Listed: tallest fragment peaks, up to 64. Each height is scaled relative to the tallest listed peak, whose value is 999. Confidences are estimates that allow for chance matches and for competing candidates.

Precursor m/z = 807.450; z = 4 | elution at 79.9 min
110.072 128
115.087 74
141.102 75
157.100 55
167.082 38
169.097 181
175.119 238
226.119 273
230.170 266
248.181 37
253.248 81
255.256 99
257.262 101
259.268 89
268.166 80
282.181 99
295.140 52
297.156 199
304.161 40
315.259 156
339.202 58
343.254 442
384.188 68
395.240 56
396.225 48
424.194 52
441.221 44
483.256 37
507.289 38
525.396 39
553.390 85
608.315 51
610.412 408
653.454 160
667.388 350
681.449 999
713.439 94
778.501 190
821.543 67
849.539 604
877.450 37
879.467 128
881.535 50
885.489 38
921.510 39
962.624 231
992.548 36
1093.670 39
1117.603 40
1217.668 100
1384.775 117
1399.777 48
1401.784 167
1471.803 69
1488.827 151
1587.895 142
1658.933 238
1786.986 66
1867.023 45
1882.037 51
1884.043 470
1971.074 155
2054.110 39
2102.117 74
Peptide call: (tmt)-LPLGAPALM(ox)M(ox)SPQAVSPGLVRPDLLHER
Confidence: very high
Mods: a TMT 6/10/11-plex tag on the N-terminus, oxidation on M9 and oxidation on M10
Formula: C140[13C]4H241N38[15N]O40S2
Calculated mass: 3225.7569 Da
Share of listed intensity explained: 85%
Bonds covered: 19 of 27
Protein: Oil body-associated protein 2A (KIW84_015179, A0A9D5BQ22)
Position in protein: 165-192
Species: Pisum sativum
Precursor neutral mass: 3225.771 Da
Order not fixed by the main ion series: P2-L3, P17-R21, P22-D23
Ions assigned: 110.07 -> Imm-H, 141.10 -> internal-AP-CO, 169.10 -> internal-AP, 175.12 -> y1, 226.12 -> internal-PQ, 230.17 -> intact tag, 268.17 -> internal-PLG, 282.18 -> internal-PAL, 297.16 -> internal-PQA, 304.16 -> y2, 315.26 -> a1, 339.20 -> internal-PLGA, 343.25 -> b1, 384.19 -> internal-SPQA, 396.23 -> internal-PQAV, 424.19 -> y3-NH3, 441.22 -> y3, 483.26 -> internal-PQAVS, 507.29 -> internal-PLGAPA, 525.40 -> a3, 553.39 -> b3, 610.41 -> b4, 653.45 -> a5, 667.39 -> y5, 681.45 -> b5, 778.50 -> b6, 821.54 -> a7, 849.54 -> b7, 879.47 -> y7, 885.49 -> y16-NH3++, 962.62 -> b8, 1117.60 -> y9-NH3, 1384.78 -> y12-NH3, 1401.78 -> y12, 1471.80 -> y13-NH3, 1488.83 -> y13, 1587.90 -> y14, 1658.93 -> y15, 1786.99 -> y16, 1867.02 -> y17-NH3, 1884.04 -> y17, 1971.07 -> y18, 2054.11 -> y19-CH4SO

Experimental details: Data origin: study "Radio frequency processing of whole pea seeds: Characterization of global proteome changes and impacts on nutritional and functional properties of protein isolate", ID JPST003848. Sampled organism(s): Lathyrus oleraceus subsp. oleraceus. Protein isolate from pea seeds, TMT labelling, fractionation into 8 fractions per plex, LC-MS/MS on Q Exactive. The sample: material: seed protein isolate. Digested with trypsin. The instrument was Q Exactive.